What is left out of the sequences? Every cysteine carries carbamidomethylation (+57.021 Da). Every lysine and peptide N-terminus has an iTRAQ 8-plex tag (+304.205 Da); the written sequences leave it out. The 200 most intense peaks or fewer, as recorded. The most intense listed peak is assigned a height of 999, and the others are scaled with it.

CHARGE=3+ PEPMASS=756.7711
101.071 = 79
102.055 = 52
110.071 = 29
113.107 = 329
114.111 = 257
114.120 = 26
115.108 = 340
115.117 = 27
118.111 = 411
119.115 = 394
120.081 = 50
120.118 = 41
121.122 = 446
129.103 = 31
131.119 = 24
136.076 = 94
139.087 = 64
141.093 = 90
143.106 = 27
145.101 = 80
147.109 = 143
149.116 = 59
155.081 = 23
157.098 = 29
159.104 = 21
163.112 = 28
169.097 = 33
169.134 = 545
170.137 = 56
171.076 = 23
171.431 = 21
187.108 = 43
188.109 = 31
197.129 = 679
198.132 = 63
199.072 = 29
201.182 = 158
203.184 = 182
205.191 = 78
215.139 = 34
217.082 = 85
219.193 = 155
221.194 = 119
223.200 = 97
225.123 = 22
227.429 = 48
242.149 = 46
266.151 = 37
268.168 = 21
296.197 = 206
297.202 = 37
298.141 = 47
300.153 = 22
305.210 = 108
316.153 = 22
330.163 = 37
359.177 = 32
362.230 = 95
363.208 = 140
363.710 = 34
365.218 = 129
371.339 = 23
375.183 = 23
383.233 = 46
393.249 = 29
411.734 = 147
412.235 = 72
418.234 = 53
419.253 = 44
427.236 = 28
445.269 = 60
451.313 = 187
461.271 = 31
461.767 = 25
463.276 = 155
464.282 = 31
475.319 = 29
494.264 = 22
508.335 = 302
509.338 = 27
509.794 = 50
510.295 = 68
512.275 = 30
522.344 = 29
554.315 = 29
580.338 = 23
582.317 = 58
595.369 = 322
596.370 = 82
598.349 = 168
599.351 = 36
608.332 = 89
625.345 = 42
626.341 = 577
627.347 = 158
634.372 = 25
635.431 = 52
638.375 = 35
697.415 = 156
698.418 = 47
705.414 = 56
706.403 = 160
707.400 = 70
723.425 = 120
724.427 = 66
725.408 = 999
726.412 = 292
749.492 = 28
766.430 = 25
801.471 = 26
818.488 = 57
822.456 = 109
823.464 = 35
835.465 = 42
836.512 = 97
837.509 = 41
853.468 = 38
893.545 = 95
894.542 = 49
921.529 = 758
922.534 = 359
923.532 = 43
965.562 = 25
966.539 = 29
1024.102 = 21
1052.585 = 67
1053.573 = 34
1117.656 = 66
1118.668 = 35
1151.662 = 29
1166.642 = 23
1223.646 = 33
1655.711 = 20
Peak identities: [(451.313, "y1 +K"), (508.335, "y2 +G"), (595.369, "y3 +S"), (723.425, "y4 +Q"), (836.512, "y5 +L"), (965.562, "y6 +E"), (1052.585, "y7 +S"), (1151.662, "y8 +V"), (362.230, "b1 +G"), (463.276, "b2 +T"), (626.341, "b3 +Y"), (725.408, "b4 +V"), (822.456, "b5 +P"), (921.529, "b6 +V"), (1117.656, "b8 +PV"), (705.414, "y4-H2O"), (706.403, "y4-NH3"), (818.488, "y5-H2O"), (445.269, "b2-H2O"), (608.332, "b3-H2O"), (598.349, "a3"), (697.415, "a4"), (169.097, "internal-VS-H2O"), (169.134, "internal-VP-CO"), (187.108, "internal-VS"), (197.129, "internal-VP"), (199.072, "internal-SE-H2O"), (217.082, "internal-SE"), (242.149, "internal-LQ"), (296.197, "internal-VPV"), (330.163, "internal-SEL"), (393.249, "internal-VPVP"), (101.071, "immonium Q"), (102.055, "immonium E"), (136.076, "immonium Y"), (305.210, "tag ion"), (113.107, "reporter"), (114.111, "reporter"), (114.120, "reporter"), (115.108, "reporter"), (115.117, "reporter"), (118.111, "reporter"), (119.115, "reporter"), (120.118, "reporter"), (121.122, "reporter"), (170.137, "internal-VP-CO isotope"), (198.132, "internal-VP isotope"), (297.202, "internal-VPV isotope"), (464.282, "b2 isotope"), (509.338, "y2 isotope"), (596.370, "y3 isotope"), (599.351, "a3 isotope"), (627.347, "b3 isotope"), (698.418, "a4 isotope"), (707.400, "y4-NH3 isotope"), (724.427, "y4 isotope"), (726.412, "b4 isotope"), (823.464, "b5 isotope"), (837.509, "y5 isotope"), (922.534, "b6 isotope"), (923.532, "b6 2nd isotope"), (1118.668, "b8 isotope")]
Leading candidate: GTYVPVPVVSELQSGK
Match confidence: secure, 99%
Molecular formula: C89[13C]14H170N24[15N]2O30
Calculated mass: 2267.2987 Da
Precursor error: -3.2 ppm
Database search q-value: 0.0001
Observed mass: 2267.291 Da
Order not shown by the fragments: P7-V8

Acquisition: Sample species: Capra hircus. Conditions of this sample: strain: Anhui white goat; material: ovary; itraq mix: prepubertal and pubertal ovaries. The proteins underwent trypsin digestion. MS used: Q Exactive HF.